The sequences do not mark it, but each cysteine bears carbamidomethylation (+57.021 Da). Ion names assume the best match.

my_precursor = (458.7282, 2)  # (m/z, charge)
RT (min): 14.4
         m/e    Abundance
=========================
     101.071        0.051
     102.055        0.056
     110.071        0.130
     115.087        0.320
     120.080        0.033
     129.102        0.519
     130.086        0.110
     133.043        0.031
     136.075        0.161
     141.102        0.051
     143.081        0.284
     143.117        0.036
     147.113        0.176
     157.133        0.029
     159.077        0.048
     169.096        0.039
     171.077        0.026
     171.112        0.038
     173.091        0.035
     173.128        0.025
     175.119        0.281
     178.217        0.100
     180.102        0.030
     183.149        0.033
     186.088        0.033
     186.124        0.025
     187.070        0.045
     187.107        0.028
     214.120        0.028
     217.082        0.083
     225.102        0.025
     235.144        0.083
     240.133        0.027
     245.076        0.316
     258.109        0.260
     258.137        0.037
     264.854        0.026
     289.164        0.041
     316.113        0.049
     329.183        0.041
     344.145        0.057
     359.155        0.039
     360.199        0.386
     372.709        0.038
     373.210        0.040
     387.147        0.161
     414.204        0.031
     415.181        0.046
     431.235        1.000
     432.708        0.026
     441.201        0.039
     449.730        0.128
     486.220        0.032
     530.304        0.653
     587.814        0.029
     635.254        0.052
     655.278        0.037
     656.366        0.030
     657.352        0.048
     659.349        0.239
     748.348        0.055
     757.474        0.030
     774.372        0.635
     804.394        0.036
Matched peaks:
102.055,Imm-E
115.087,a2
143.081,b2
143.117,int. VA-CO
159.077,int. AD-CO
171.112,int. VA
175.119,y1
186.088,int. AGG
187.070,int. AD
217.082,int. DE-CO
245.076,int. DE
258.109,b3
316.113,int. ADE
344.145,int. DEV
359.155,a4
360.199,y4
387.147,b4
414.204,y5-NH3
415.181,int. ADEV
431.235,y5
486.220,b5
530.304,y6
659.349,y7
774.372,y8
Assignment: AADEVAGGAR - secure
Modified residues: none; Formula: C36H61N13O15; Monoisotopic mass: 915.4410 Da; Precursor error: +0.9 ppm; Share of listed intensity explained: 67%; Order taken from the database: G7-A9

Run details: Sample details: run type: standard; material: synthetic tryptic peptide pool. Acquisition: HCD on Orbitrap Fusion ETD. Source: synthetic peptides.